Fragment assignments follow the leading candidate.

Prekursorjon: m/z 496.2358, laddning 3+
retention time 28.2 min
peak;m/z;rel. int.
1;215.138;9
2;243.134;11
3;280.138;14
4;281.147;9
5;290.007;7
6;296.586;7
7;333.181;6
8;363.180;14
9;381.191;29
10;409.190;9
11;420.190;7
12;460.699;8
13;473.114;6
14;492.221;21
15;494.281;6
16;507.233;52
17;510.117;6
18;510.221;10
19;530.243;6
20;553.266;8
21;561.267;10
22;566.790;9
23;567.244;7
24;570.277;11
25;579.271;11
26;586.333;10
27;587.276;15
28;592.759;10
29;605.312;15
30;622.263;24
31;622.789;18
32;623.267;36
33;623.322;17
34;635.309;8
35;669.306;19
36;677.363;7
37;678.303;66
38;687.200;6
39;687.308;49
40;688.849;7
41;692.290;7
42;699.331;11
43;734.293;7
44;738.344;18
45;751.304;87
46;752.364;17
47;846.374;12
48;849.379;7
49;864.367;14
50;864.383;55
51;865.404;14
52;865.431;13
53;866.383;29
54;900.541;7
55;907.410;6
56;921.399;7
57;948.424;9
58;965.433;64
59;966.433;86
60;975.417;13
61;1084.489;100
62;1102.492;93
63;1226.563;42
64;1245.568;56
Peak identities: 507.233 (y4), 622.263 (y5 +D), 751.304 (y6 +E), 864.383 (y7 +L), 965.433 (y8 +T), 1102.492 (y9 +H), 587.276 (y10++ +A), 622.789 (y11++ +A), 687.308 (y12++ +E), 243.134 (b2 +LE), 623.322 (b6), 865.431 (b8 +LE), 846.374 (y7-H2O), 1084.489 (y9-H2O), 1226.563 (y11-H2O), 678.303 (y12-H2O++), 605.312 (b6-H2O), 215.138 (a2), 280.138 (internal AAH)
Match: LEAAHTLEDC(+71.04)ASR (0.99)
Mods: propionamide on C10 | Elemental formula: C60H99N19O23S | Precursor mass error: -1.8 ppm | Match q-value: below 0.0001 | Protein match: Kinesin light chain 2 (KLC2, Q9H0B6) | Location: 465-477

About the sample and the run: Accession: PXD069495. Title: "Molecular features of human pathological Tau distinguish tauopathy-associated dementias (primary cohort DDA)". Origin (species): Homo sapiens. The digest was prepared with trypsin. The experiment used timsTOF Pro as its mass spectrometer.